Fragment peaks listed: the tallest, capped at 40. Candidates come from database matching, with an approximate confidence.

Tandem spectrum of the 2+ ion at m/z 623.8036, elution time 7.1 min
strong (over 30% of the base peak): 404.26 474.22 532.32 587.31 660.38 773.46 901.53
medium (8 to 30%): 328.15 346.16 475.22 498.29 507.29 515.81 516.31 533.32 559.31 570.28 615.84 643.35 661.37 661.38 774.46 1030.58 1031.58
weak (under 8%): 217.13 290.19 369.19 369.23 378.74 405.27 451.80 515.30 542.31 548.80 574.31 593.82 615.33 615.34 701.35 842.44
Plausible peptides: {"SEEQLQQGATR": "firm, 99%"}
PTMs: none
Monoisotopic mass: 1245.5949 Da
Share of listed intensity explained: 79%
Bonds covered: 6 of 10
Protein match: ATP-dependent bile acid permease (YBT1, P32386)
Organism: Saccharomyces cerevisiae
Termini: one end was not made by the enzyme
Residues the ladder does not order: S1-E2, G8-R11
Peak identities: 217.13 is b2, 328.15 is b3-H2O, 346.16 is b3, 404.26 is y4, 405.27 is y4 iso1, 474.22 is b4, 475.22 is b4 iso1, 515.30 is y5-NH3, 515.81 is y9++, 532.32 is y5, 533.32 is y5 iso1, 559.31 is a5, 570.28 is b5-NH3, 587.31 is b5, 643.35 is y6-NH3, 660.38 is y6, 661.37 is y6 iso1, 773.46 is y7, 774.46 is y7 iso1, 901.53 is y8, 1030.58 is y9, 1031.58 is y9 iso1

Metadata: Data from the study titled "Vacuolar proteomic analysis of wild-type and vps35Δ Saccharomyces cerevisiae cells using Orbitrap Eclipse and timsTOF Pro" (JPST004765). The sample was sourced from Saccharomyces cerevisiae. Sample conditions: strain: BY4741; material: isolated vacuoles; genotype: wild type; time: stationary phase. For digestion, trypsin was used. MS2 resolution: low (0.5 m/z tolerance).